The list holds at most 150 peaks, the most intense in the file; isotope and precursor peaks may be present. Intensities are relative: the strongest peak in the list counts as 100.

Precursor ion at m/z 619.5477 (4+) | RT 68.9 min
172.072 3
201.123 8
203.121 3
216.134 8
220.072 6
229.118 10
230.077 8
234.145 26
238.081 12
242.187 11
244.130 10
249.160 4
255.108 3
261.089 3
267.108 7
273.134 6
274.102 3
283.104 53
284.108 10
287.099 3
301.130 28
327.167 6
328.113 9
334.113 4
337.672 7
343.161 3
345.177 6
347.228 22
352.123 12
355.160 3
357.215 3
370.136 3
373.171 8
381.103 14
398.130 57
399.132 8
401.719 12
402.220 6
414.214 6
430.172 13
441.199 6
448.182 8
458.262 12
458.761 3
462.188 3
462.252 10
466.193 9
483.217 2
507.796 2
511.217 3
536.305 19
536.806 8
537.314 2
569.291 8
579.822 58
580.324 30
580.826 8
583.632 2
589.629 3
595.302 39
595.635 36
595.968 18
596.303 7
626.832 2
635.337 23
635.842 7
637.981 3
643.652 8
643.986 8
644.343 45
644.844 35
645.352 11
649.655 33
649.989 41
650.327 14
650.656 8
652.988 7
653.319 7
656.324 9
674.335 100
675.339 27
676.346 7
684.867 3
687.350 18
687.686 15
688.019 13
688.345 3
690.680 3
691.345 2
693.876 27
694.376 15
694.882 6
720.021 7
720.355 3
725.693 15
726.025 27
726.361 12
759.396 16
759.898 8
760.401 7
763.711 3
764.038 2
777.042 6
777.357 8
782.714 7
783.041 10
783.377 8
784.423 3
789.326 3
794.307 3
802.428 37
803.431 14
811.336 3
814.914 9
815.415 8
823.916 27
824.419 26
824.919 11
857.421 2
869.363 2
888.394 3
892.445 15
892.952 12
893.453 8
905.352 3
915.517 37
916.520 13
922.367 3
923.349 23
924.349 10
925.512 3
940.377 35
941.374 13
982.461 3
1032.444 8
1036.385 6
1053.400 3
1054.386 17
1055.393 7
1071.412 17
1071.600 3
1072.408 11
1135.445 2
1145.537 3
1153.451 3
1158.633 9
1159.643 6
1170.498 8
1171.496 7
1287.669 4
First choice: EGNDLYHEMVESGVIKPDDLSK
Probability correct: 99%
Modifications: none | Bonds covered: 19 of 21 | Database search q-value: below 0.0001 | Protein match: ATP synthase subunit beta (atpD, A1B8P0) | Species: Paracoccus denitrificans
Ions assigned: 172.072 internal GN, 201.123 internal LS, 216.134 y2-H2O+, 229.118 internal DL, 230.077 internal ND, 234.145 y2+, 242.187 internal IK, 244.130 internal SGV, 261.089 internal EM, 267.108 internal HE, 273.134 internal YH-CO, 274.102 internal ESG, 283.104 b3-H2O+, 284.108 b3-H2O+ isotope, 287.099 internal GND, 301.130 internal YH, 328.113 internal PDD, 337.672 y6++, 343.161 internal NDL, 347.228 y3+, 357.215 internal SGVI, 373.171 internal VESG, 398.130 b4-H2O+, 399.132 b4-H2O+ isotope, 401.719 y7++, 402.220 y7++ isotope, 414.214 internal LYH, 430.172 internal YHE, 441.199 internal PDDL, 458.262 y8++, 458.761 y8++ isotope, 462.252 y4+, 507.796 y9++, 511.217 b5-H2O+, 536.305 y10++, 536.806 y10++ isotope, 579.822 y11++, 580.324 y11++ isotope, 580.826 y11++ 2nd isotope, 595.302 y16+++, 595.635 y16+++ isotope, 595.968 y16+++ 2nd isotope, 596.303 y16+++ 3rd isotope, 635.337 y12-H2O++, 635.842 y12-H2O++ isotope, 644.343 y12++, 644.844 y12++ isotope, 649.655 y17+++, 649.989 y17+++ isotope, 650.327 y17+++ 2nd isotope, 650.656 y17+++ 3rd isotope, 656.324 y6-H2O+, 674.335 y6+, 675.339 y6+ isotope, 676.346 y6+ 2nd isotope, 684.867 y13-H2O++, 687.350 y18+++, 687.686 y18+++ isotope, 688.019 y18+++ 2nd isotope, 693.876 y13++, 694.376 y13++ isotope, 694.882 y13++ 2nd isotope, 725.693 y19+++, 726.025 y19+++ isotope, 726.361 y19+++ 2nd isotope, 759.396 y14++, 759.898 y14++ isotope, 760.401 y14++ 2nd isotope, 763.711 y20+++, 764.038 y20+++ isotope, 782.714 y21+++, 783.041 y21+++ isotope, 783.377 y21+++ 2nd isotope, 784.423 y7-H2O+, 802.428 y7+, 803.431 y7+ isotope, 811.336 b7-H2O+, 814.914 y15-H2O++, 815.415 y15-H2O++ isotope, 823.916 y15++, 824.419 y15++ isotope, 824.919 y15++ 2nd isotope, 892.445 y16++, 892.952 y16++ isotope, 893.453 y16++ 2nd isotope, 915.517 y8+, 916.520 y8+ isotope, 940.377 b8-H2O+, 941.374 b8-H2O+ isotope, 1071.412 b9-H2O+, 1071.600 y10+, 1072.408 b9-H2O+ isotope, 1158.633 y11+, 1159.643 y11+ isotope, 1170.498 b10-H2O+, 1171.496 b10-H2O+ isotope, 1287.669 y12+

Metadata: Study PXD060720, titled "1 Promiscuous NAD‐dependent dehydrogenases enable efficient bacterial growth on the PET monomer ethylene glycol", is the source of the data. In terms of species, the sample is from Paracoccus denitrificans SD1. Sample conditions: material: cells. For digestion, trypsin was used. Mass spectrometer Orbitrap Exploris 480, fragmentation HCD.